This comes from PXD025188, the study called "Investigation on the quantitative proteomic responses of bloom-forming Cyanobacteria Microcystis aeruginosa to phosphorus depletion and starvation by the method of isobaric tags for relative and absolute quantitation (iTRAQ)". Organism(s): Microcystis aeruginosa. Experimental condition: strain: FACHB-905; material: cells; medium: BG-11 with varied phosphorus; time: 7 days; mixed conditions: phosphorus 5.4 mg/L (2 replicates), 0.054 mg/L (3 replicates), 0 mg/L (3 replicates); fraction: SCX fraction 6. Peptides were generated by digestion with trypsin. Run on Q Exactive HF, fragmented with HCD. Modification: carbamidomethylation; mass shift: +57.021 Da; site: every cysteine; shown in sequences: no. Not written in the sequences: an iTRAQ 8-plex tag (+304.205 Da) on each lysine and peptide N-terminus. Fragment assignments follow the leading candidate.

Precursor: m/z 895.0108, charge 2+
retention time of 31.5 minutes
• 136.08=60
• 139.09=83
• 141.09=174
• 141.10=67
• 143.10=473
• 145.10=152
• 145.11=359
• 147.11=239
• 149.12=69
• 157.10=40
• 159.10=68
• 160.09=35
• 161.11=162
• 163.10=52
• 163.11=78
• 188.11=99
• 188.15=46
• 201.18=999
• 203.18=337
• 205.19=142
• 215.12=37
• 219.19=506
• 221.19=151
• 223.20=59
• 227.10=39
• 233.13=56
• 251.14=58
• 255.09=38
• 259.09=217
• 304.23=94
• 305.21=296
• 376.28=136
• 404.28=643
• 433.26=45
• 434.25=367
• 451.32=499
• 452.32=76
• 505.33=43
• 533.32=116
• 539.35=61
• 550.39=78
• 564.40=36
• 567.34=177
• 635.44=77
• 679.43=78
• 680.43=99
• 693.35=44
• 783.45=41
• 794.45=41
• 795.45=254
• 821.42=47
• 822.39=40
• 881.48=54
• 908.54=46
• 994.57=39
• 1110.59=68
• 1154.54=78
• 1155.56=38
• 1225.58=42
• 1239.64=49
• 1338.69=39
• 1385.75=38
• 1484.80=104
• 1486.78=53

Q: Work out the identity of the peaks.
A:
451.32 → y1
550.39 → y2
679.43 → y3
794.45 → y4
881.48 → y5
994.57 → y6
1385.75 → y9
404.28 → b1
567.34 → b2
680.43 → b3
795.45 → b4
908.54 → b5
1110.59 → b7
1239.64 → b8
1338.69 → b9
376.28 → a1
539.35 → a2
136.08 → imm. Y
305.21 → cleaved tag

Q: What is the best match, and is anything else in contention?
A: VYLDISDEVK (very strong, 99%)

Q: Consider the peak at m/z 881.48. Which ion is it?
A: m/z 881.48 = y5; the last 5 residues (SDEVK), charge 1+.

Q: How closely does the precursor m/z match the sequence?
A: Calculation gives m/z 895.0138, hence an error of -3.3 ppm.

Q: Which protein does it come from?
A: phosphoribulokinase (prk, B0JPU3), residues 129 to 138.